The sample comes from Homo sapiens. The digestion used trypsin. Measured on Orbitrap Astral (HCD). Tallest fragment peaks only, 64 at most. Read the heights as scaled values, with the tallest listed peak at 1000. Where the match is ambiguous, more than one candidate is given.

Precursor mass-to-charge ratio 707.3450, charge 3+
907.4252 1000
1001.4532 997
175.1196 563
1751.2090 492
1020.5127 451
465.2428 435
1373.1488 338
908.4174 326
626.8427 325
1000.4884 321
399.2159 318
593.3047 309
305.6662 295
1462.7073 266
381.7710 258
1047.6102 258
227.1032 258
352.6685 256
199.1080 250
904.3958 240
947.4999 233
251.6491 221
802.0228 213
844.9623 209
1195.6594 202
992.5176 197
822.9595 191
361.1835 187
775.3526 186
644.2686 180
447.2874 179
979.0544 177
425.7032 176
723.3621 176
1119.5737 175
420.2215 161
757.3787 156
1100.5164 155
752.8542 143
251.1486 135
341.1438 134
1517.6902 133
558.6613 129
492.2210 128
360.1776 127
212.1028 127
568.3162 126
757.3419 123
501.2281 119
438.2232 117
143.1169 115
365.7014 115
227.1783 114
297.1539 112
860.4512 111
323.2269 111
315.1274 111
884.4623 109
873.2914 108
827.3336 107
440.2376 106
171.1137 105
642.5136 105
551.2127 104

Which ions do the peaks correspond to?
175.12 y_1 +R
775.35 y_7
904.40 y_8 +E
1001.45 y_9 +P
501.23 y_9++
1100.52 y_10 +V
465.24 b_1 +[+304.2071]-C[+57.0215]
593.30 b_2 +Q
907.43 b_5 +QEG
1020.51 b_6 +L
1119.57 b_7 +V
757.34 y_7-H2O
492.22 y_9-H2O++
992.52 a_6
315.13 internal QEG
341.14 internal PEGG

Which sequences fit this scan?
[+304.2071]-C[+57.0215]QQEGLVPEGGVEEER - 99%